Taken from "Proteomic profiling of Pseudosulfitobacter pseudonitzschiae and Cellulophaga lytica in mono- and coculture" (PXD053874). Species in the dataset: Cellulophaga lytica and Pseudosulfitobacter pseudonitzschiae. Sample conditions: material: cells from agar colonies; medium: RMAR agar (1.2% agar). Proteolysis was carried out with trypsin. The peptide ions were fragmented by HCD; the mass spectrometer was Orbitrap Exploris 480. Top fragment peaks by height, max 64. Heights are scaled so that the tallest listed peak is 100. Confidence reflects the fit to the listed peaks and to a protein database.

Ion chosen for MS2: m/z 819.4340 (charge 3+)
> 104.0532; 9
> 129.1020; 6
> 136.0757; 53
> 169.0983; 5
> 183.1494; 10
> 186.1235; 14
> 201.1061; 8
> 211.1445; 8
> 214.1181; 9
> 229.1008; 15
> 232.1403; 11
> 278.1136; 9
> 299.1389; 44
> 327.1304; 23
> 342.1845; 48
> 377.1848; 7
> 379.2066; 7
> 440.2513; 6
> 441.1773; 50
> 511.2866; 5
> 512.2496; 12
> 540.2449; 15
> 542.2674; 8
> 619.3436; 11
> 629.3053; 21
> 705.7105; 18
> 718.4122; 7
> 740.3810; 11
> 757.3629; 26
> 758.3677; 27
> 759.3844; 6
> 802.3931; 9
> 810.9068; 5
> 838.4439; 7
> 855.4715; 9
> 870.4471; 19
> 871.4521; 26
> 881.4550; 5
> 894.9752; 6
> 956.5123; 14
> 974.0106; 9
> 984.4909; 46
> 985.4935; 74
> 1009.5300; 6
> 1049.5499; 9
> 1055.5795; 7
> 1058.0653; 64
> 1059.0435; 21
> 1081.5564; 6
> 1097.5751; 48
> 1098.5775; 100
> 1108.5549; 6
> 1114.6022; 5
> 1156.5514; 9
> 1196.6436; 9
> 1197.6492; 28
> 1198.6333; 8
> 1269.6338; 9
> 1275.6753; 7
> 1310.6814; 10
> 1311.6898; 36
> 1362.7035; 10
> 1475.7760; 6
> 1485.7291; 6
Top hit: MPIPAGTIAELSGYVTHVGNTSLK
Match confidence: 99%
Modified residues: none
Calculated mass: 2455.2781 Da
Precursor error: +0.8 ppm
Bond coverage: 14 of 23
From protein: Thioesterase superfamily protein (Celly_2280, F0RGA9)
Protein positions: 66-89
Taxon: Cellulophaga lytica
Order not fixed by the main ion series: M1-P2, G6-T7, A9-E10, G13-Y14, G19-K24
Fragment annotation: 1058.07 (y_21 2+); 136.08 (immonium Y); 342.18 (b_3); 705.71 (y_21 3+); 229.10 (b_2); 956.51 (y_9); 619.34 (y_6); 1362.70 (y_13); 974.01 (y_19 2+); 855.47 (y_8); 104.05 (immonium M); 1049.55 (y_21-NH3 2+); 201.11 (a_2); 718.41 (y_7); 1055.58 (y_10); 838.44 (y_16 2+); 1275.68 (y_12); 440.25 (int(PAGTI)); 1475.78 (y_14); 129.10 (y_1-H2O); 1009.53 (y_20 2+); 894.98 (y_17 2+); 1114.60 (y_22 2+); 511.29 (int(PAGTIA))
Another precursor seems to contribute: YYNVLNLQSYFGR (2+), giving 232.14 (y_2); 379.21 (y_3); 441.18 (b_3); 540.24 (b_4); 629.31 (y_5); 757.36 (y_6); 870.45 (y_7); 984.49 (y_8); 1097.58 (y_9); 1196.64 (y_10); 1310.68 (y_11)